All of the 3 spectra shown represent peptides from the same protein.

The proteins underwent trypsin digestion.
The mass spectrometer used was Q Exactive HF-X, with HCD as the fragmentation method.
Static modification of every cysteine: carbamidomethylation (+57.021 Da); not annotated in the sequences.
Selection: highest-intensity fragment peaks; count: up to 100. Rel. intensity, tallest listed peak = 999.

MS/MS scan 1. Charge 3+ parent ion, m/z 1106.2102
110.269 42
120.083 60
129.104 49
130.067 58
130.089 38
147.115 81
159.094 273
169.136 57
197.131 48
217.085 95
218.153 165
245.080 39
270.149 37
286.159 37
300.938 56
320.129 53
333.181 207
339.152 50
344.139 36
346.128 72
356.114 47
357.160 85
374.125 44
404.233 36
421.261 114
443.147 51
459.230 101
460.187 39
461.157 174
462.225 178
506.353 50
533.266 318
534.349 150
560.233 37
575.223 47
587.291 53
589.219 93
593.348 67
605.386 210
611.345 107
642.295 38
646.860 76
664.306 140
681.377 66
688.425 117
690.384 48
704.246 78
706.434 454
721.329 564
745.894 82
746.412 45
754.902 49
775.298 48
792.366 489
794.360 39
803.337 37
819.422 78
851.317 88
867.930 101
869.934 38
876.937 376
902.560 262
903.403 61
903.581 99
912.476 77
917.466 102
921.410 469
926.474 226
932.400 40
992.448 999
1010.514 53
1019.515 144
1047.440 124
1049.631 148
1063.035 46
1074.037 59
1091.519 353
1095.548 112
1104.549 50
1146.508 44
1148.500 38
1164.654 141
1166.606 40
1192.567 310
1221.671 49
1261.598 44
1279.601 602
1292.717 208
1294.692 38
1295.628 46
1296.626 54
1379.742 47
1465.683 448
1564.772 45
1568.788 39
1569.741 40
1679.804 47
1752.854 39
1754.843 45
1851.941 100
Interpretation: LGIHIATPVFDGASEEDVWSTVAEAGMAEDAK
Confidence: near certain, 99%
Annotated peaks: 120.08 is immonium F, 129.10 is y1-H2O+, 130.09 is y1-NH3+, 147.12 is y1+, 159.09 is immonium W, 169.14 is internal PV-CO, 197.13 is internal PV, 217.09 is internal SE, 218.15 is y2+, 245.08 is internal ED, 270.15 is internal ATP, 286.16 is internal VW, 320.13 is internal FDG, 333.18 is y3+, 346.13 is internal SEE, 356.11 is internal EED-H2O, 374.13 is internal EED, 421.26 is b4+, 459.23 is internal PVFD, 461.16 is internal SEED, 462.23 is y4+, 506.35 is a5+, 533.27 is y5+, 534.35 is b5+, 587.29 is internal PVFDGA, 605.39 is b6+, 611.35 is b12++, 646.86 is b13++, 664.31 is y6+, 681.38 is b14-H2O++, 688.43 is b7-H2O+, 690.38 is b14++, 706.43 is b7+, 721.33 is y7+, 745.89 is b15-H2O++, 754.90 is b15++, 792.37 is y8+, 819.42 is b16++, 867.93 is b17-H2O++, 876.94 is b17++, 902.56 is b9+, 903.40 is y9-H2O+, 917.47 is b18-H2O++, 921.41 is y9+, 926.47 is b18++, 992.45 is y10+, 1010.51 is b19-H2O++, 1019.52 is b19++, 1049.63 is b10+, 1063.04 is b20++, 1091.52 is y11+, 1104.55 is b21-H2O++, 1164.65 is b11+, 1192.57 is y12+, 1221.67 is b12+, 1261.60 is y13-H2O+, 1279.60 is y13+, 1292.72 is b13+, 1379.74 is b14+, 1465.68 is y14+, 1752.85 is b17+, 1851.94 is b18+

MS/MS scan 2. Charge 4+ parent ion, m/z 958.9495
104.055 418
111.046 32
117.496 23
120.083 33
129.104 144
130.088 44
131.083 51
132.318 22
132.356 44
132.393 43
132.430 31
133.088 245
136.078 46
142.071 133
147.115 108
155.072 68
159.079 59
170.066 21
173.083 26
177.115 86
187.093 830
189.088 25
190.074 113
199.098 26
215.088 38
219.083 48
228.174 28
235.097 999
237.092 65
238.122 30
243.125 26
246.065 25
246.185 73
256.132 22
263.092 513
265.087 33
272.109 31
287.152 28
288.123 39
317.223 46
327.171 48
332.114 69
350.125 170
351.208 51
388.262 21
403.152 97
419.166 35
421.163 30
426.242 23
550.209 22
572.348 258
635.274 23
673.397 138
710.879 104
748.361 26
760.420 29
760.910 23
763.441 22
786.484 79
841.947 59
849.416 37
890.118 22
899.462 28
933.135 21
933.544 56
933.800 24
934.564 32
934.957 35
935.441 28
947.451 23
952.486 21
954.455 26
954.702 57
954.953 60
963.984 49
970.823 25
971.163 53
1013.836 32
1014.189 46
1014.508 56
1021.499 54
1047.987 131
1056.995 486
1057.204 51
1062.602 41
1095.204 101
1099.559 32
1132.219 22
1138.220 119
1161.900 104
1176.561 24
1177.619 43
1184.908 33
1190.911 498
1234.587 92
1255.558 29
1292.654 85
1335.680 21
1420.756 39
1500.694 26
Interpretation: MMSAEDEEIELRELDDEDYVKDDEFLTPSAAVK
Confidence: near certain, 99%
Annotated peaks: 104.06 is immonium M, 120.08 is immonium F, 129.10 is y1-H2O+, 130.09 is y1-NH3+, 131.08 is internal SA-CO, 136.08 is immonium Y, 147.12 is y1+, 159.08 is internal SA, 219.08 is internal MS, 228.17 is y2-H2O+, 235.10 is a2+, 238.12 is internal PSA-H2O, 246.19 is y2+, 256.13 is internal PSA, 263.09 is b2+, 288.12 is internal SAE, 317.22 is y3+, 327.17 is internal PSAA, 332.11 is b3-H2O+, 350.13 is b3+, 388.26 is y4+, 403.15 is b4-H2O+, 419.17 is internal MSAE, 421.16 is b4+, 426.24 is internal PSAAV, 550.21 is b5+, 572.35 is y6+, 673.40 is y7+, 710.88 is y13++, 760.42 is y14++, 786.48 is y8+, 841.95 is y15++, 890.12 is y23+++, 899.46 is y16++, 933.14 is y24+++, 954.46 is precursor-H2O++++, 954.70 is precursor-NH3++++, 954.95 is precursor-NH3++++ iso1, 963.98 is y17++, 970.82 is y25+++, 971.16 is y25+++ iso1, 1013.84 is y26+++, 1021.50 is y18++, 1062.60 is y10+, 1095.20 is y28+++, 1138.22 is y29+++, 1161.90 is y30+++, 1177.62 is y11+, 1190.91 is y31+++, 1234.59 is y32+++, 1292.65 is y12+, 1420.76 is y13+

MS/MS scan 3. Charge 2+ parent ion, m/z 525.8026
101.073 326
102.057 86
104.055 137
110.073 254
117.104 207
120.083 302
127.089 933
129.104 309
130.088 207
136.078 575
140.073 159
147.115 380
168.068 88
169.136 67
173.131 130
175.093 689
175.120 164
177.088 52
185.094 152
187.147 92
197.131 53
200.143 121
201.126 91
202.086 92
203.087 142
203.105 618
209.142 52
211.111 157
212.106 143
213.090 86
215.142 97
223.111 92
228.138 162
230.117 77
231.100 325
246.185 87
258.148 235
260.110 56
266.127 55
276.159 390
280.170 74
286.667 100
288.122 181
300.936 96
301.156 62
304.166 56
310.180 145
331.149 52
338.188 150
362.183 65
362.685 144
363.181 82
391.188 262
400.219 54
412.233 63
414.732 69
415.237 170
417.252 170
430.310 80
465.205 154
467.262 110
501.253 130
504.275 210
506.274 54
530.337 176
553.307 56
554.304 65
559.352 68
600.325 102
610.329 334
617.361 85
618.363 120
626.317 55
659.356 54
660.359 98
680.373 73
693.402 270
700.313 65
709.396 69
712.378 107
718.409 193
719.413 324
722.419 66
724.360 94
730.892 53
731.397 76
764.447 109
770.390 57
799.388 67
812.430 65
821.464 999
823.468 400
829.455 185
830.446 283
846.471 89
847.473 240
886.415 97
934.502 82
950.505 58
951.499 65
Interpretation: VQTYEAIVK
Confidence: near certain, 99%
Annotated peaks: 101.07 is immonium Q, 102.06 is immonium E, 129.10 is y1-H2O+, 130.09 is y1-NH3+, 136.08 is immonium Y, 147.12 is y1+, 200.14 is a2+, 211.11 is b2-NH3+, 228.14 is b2+, 246.19 is y2+, 412.23 is y7++, 430.31 is y4+, 467.26 is y8-H2O++, 559.35 is y5+, 722.42 is y6+, 823.47 is y7+, 934.50 is y8-NH3+

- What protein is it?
  DNA-directed RNA polymerase subunit beta (rpoB, A0A1D2JV75, Brochothrix thermosphacta).

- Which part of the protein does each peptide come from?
  LGIHIATPVFDGASEEDVWSTVAEAGMAEDAK (981-1012), VQTYEAIVK (1105-1113), MMSAEDEEIELRELDDEDYVKDDEFLTPSAAVK (1142-1174).

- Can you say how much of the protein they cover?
  The protein has 1186 residues and they cover 74 of them (6%).